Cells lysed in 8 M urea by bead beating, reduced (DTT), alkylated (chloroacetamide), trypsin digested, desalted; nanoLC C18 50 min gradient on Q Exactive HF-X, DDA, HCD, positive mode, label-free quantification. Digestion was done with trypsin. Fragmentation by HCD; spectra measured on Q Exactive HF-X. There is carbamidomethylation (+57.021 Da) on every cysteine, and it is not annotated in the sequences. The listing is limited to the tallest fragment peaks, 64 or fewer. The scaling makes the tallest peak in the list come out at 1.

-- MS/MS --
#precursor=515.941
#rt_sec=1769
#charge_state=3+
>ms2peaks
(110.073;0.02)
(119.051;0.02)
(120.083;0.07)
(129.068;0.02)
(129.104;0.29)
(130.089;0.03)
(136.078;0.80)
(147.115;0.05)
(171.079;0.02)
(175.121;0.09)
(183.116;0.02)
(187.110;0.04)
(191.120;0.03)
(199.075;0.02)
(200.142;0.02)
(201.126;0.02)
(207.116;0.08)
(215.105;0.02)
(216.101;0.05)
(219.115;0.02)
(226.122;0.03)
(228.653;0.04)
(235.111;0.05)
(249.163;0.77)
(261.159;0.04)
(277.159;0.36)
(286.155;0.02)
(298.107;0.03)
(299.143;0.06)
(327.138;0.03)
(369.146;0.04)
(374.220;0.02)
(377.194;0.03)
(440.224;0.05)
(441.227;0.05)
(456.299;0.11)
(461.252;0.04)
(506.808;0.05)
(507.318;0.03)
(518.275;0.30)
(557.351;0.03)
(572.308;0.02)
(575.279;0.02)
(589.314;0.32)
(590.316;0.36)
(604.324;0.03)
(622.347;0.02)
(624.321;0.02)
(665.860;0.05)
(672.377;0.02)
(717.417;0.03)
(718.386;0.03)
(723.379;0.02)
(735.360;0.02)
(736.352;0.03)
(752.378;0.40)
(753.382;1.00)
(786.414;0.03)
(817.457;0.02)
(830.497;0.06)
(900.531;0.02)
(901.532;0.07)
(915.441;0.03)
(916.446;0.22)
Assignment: TNSTVEKNDTPAIR
Conf.: probable
Modified residues: none
Theoretical neutral mass: 1544.7794 Da
Bond coverage: 7 of 13
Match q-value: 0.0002
Protein: Large ribosomal subunit protein uL30 (rpmD, A0A1D2L5G8)
Location: 32-45
Taxon: Brochothrix thermosphacta
Precursor neutral mass: 1544.801 Da
Residues the ladder does not order: T1-N2, T4-K7, P11-I13
Matched peaks: 175.121 y1 +R, 456.299 y4 +PAI, 228.653 y4^2, 557.351 y5 +T, 672.377 y6 +D, 786.414 y7 +N, 622.347 y11^2, 665.860 y12^2 +S, 216.101 b2 +TN, 199.075 b2-17
Another precursor seems to contribute: IYYAGSAQR (2+, m/z 514.77): 277.159 b2, 374.220 y3, 440.224 b3, 461.252 y4, 518.275 y5, 589.314 y6, 752.378 y7, 915.441 y8